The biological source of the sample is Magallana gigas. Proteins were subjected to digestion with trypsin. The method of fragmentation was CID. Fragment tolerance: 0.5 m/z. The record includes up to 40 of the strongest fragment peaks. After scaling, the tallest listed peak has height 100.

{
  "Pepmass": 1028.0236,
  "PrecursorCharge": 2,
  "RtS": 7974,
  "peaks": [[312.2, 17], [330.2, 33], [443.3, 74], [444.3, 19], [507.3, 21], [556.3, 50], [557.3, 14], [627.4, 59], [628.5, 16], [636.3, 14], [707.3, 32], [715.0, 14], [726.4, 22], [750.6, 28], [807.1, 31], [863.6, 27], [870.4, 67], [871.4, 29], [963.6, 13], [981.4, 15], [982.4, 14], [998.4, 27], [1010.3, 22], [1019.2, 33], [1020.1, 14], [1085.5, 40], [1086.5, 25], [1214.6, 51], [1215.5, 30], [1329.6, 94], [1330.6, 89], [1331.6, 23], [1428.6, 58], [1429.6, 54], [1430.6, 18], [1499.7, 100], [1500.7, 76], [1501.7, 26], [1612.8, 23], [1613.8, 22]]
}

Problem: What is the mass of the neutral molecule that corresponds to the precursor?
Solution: It is 2054.033 Da, since (m/z − 1.00728) × 2 gives that value.

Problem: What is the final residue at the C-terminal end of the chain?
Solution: Arginine (R).

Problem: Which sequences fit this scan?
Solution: [+42.0106]-STVLIAVDESKYAENAFR
Reliability: very high

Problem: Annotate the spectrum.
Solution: [(1499.7, "y13+"), (1329.6, "y11+"), (1330.6, "y11+ isotope"), (1500.7, "y13+ isotope"), (443.3, "b4+"), (870.4, "y7+"), (627.4, "b6+"), (1428.6, "y12+"), (1429.6, "y12+ isotope"), (1214.6, "y10+"), (556.3, "b5+"), (1085.5, "y9+"), (1019.2, "prec-H2O++"), (330.2, "b3+"), (707.3, "y6+"), (807.1, "y14++"), (1215.5, "y10+ isotope"), (871.4, "y7+ isotope"), (750.6, "y13++"), (998.4, "y8+"), (863.6, "y15++"), (1086.5, "y9+ isotope"), (1612.8, "y14+"), (1613.8, "y14+ isotope"), (726.4, "b7+"), (507.3, "y4+"), (444.3, "b4+ isotope"), (312.2, "b3-H2O+"), (628.5, "b6+ isotope"), (981.4, "y8-NH3+"), (715.0, "y12++"), (636.3, "y5+"), (557.3, "b5+ isotope"), (963.6, "y17++")]